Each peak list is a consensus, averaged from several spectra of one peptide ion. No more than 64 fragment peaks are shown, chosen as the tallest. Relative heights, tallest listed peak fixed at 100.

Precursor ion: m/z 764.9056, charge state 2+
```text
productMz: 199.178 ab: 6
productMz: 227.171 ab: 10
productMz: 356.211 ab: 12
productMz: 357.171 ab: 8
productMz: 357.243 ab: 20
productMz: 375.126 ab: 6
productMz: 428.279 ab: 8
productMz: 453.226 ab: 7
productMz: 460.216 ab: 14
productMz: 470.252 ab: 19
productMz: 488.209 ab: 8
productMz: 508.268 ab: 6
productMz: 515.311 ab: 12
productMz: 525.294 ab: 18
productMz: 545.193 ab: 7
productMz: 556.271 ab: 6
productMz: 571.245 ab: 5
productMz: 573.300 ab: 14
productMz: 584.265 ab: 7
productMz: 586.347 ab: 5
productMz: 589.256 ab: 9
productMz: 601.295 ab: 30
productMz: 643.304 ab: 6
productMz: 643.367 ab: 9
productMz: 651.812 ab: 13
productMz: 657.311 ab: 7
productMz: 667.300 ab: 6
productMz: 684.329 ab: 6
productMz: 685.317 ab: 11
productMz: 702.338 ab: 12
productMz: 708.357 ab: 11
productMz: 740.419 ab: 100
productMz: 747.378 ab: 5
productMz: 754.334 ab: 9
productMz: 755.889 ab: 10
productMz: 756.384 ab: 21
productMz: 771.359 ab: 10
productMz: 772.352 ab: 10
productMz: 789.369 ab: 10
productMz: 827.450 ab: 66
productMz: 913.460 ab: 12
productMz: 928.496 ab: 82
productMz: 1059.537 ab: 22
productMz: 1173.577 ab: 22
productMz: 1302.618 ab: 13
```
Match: LLENMTSPGASAPLK
Estimated confidence: 0.99
Also possible: nothing close
Calculated monoisotopic mass: 1527.7967 Da
Fragment matches: a2 (199.18), b2 (227.17), b3 (356.21), int(LEN) (357.17), y3 (357.24), int(ENM) (375.13), y4 (428.28), b4-NH3 (453.23), b4 (470.25), int(LENM) (488.21), y5 (515.31), a5 (573.30), b5-NH3 (584.27), y6 (586.35), b5 (601.30), y13-NH3²⁺ (643.30), y7 (643.37), y13²⁺ (651.81), b6-H2O (684.33), b6-NH3 (685.32), b6 (702.34), y14²⁺ (708.36), y8 (740.42), p-H2O²⁺ (755.89), p-NH3²⁺ (756.38), b7-H2O (771.36), b7-H2O M+1 (772.35), b7 (789.37), y9 (827.45), y10 (928.50), y11 (1059.54), y12 (1173.58), y13 (1302.62)

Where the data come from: Species: Zea mays. Fragmentation mode: CID.